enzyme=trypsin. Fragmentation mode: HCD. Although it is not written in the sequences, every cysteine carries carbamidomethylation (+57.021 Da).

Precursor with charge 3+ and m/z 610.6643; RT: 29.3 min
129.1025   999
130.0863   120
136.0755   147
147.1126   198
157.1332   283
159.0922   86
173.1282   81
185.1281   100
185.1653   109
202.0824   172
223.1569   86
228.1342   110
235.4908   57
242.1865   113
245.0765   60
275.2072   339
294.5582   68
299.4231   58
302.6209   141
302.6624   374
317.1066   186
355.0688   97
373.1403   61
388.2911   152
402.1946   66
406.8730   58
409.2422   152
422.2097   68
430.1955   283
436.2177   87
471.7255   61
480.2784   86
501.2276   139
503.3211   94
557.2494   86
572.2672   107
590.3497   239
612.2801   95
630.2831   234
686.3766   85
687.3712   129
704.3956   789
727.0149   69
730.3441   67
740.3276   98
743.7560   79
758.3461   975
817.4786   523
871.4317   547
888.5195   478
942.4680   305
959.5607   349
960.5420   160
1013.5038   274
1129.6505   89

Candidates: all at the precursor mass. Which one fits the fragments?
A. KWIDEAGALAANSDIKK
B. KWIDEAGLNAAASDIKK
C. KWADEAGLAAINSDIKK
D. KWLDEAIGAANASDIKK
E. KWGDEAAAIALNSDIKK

C (KWADEAGLAAINSDIKK). Tally of matched b and y ions: 10 for A, 5 for B, 18 for C, 5 for D and 12 for E.

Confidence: very high
What each peak is: 129.1025 y1-H2O+, 130.0863 y1-NH3+, 147.1126 y1+, 157.1332 int LA-CO, 159.0922 imm. W, 185.1281 int LA, 202.0824 int NS, 228.1342 int IN, 242.1865 int IK, 245.0765 int DE, 275.2072 y2+, 317.1066 int NSD, 388.2911 y3+, 409.2422 y7++, 430.1955 int INSD, 436.2177 b8++, 480.2784 y9++, 503.3211 y4+, 590.3497 y5+, 612.2801 b5-H2O+, 630.2831 b5+, 686.3766 y6-H2O+, 687.3712 y6-NH3+, 704.3956 y6+, 740.3276 b7-H2O+, 758.3461 b7+, 817.4786 y7+, 871.4317 b8+, 888.5195 y8+, 942.4680 b9+, 959.5607 y9+, 1013.5038 b10+, 1129.6505 y11+